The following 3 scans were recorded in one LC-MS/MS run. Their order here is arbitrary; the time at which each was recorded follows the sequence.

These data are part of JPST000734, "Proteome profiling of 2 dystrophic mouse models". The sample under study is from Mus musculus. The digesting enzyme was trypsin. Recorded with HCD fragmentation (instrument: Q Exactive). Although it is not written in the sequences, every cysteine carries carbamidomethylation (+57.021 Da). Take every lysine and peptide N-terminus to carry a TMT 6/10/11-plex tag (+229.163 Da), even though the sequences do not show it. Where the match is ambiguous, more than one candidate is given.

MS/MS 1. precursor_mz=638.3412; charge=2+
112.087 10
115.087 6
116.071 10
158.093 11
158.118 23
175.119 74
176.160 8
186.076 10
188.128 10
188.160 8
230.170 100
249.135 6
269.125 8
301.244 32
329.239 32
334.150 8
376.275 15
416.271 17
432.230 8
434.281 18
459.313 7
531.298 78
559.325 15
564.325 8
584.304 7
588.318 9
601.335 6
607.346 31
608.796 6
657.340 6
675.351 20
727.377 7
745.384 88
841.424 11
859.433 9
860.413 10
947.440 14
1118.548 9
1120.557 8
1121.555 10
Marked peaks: 175.119 -> y1 | 601.335 -> y5 | 745.384 -> y7 | 860.413 -> y8 | 947.440 -> y9 | 329.239 -> b1 | 416.271 -> b2 | 531.298 -> b3 | 588.318 -> b4 | 675.351 -> b5 | 859.433 -> b7 | 158.093 -> y1-NH3 | 584.304 -> y5-NH3 | 727.377 -> y7-H2O | 657.340 -> b5-H2O | 841.424 -> b7-H2O | 301.244 -> a1 | 112.087 -> immonium R-NH3 | 230.170 -> whole tag
Ranked matches:
1. VSN(+0.98)GSPSLER: almost certain, 99%
Recorded at 29.5 min

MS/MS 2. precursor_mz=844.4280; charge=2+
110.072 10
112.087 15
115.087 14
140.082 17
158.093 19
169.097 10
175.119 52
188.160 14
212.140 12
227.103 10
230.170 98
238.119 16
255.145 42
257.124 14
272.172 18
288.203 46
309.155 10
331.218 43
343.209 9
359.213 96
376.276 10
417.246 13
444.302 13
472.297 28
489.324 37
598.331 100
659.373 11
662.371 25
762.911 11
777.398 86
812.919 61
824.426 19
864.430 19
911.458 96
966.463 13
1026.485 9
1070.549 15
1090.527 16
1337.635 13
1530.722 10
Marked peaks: 175.119 -> y1 | 272.172 -> y2 | 343.209 -> y3 | 598.331 -> y6 | 824.426 -> y8 | 911.458 -> y9 | 1026.485 -> y10 | 359.213 -> b1 | 472.297 -> b2 | 662.371 -> b3 | 777.398 -> b4 | 864.430 -> b5 | 1090.527 -> b7 | 158.093 -> y1-NH3 | 255.145 -> y2-NH3 | 331.218 -> a1 | 444.302 -> a2 | 169.097 -> internal PA | 227.103 -> internal PE | 112.087 -> immonium R-NH3 | 230.170 -> whole tag
Ranked matches:
1. ELW(+3.99)DSPEPASAPR: highly likely, 90%
Recorded at 42.0 min

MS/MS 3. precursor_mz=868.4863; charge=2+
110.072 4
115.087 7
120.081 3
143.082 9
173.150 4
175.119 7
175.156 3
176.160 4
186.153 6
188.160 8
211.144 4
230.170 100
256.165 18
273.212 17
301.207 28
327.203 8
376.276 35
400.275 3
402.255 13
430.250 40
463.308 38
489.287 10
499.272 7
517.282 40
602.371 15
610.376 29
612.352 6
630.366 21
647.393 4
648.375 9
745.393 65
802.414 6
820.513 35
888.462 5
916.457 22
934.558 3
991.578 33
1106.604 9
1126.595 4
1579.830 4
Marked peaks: 376.276 -> y1 | 463.308 -> y2 | 610.376 -> y3 | 820.513 -> y5 | 934.558 -> y6 | 991.578 -> y7 | 1106.604 -> y8 | 301.207 -> b1 | 430.250 -> b2 | 517.282 -> b3 | 630.366 -> b4 | 745.393 -> b5 | 802.414 -> b6 | 916.457 -> b7 | 1126.595 -> b9 | 499.272 -> b3-H2O | 612.352 -> b4-H2O | 273.212 -> a1 | 402.255 -> a2 | 489.287 -> a3 | 602.371 -> a4 | 888.462 -> a7 | 211.144 -> internal PL | 120.081 -> immonium F | 230.170 -> whole tag
Ranked matches:
1. AESLN(+0.98)GNPLFSK: almost certain, 99%
Recorded at 50.8 min